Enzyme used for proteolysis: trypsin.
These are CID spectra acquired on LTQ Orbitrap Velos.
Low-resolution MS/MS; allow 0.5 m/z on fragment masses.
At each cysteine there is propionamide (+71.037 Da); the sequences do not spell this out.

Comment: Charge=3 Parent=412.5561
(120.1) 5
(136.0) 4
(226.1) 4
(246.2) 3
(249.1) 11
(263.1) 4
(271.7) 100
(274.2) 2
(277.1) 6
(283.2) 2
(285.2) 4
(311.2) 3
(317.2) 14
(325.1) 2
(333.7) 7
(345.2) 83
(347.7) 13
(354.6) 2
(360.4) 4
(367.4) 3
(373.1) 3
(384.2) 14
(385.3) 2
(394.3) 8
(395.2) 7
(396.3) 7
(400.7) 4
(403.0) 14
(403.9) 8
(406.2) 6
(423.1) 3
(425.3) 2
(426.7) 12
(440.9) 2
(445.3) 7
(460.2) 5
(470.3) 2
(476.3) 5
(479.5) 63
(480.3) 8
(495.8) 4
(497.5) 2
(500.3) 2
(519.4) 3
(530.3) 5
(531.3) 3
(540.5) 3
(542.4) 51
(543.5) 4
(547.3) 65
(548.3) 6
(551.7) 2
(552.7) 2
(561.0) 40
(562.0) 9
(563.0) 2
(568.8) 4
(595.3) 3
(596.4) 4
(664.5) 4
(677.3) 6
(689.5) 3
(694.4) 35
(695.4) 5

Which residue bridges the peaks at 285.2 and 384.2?
Between the peaks lies a gap of 99.0, matching valine (V), for which the residue mass is 99.1.

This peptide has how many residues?
Peptide length = 11 residues.

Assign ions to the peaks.
246.2 = y2, 317.2 = y3, 445.3 = y4, 542.4 = y5, 271.7 = y5++, 345.2 = y6++, 426.7 = y7++, 476.3 = y8++, 568.8 = y10++, 285.2 = b3, 384.2 = b4, 547.3 = b5, 694.4 = b6, 347.7 = b6++, 120.1 = imm(F), 136.0 = imm(Y), 385.3 = b4 13C, 543.5 = y5 13C, 548.3 = b5 13C, 695.4 = b6 13C

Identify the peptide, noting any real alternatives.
{"VGQVYFPQAAR": "high"}

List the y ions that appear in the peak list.
y2, y3, y4, y5, y6, y7, y8 and y10.

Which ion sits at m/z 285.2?
mz=285.2; ion=b3; description=the first 3 residues (VGQ), charge 1+